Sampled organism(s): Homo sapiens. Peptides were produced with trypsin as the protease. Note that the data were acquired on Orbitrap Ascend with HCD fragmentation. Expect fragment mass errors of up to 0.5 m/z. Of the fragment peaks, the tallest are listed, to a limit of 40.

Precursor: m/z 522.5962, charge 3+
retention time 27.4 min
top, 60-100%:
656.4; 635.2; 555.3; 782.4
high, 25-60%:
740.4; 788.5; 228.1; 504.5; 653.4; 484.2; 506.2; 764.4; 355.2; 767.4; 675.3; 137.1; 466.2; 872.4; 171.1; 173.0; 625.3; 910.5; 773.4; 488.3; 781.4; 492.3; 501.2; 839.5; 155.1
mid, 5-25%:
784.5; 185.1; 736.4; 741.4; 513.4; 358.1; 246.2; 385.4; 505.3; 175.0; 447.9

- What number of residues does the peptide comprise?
  13 residues long.

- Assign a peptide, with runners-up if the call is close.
  ELR[Label:13C(6)15N(4)]DEEQTAESIK[Label:13C(6)15N(2)]
Certainty: firm, 99%

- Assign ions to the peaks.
    656.4 y6
  555.3 y5
  782.4 b6
  653.4 b5
  484.2 y4
  506.2 b8^2
  355.2 y3
  910.5 b7
  155.1 y1
  784.5 y7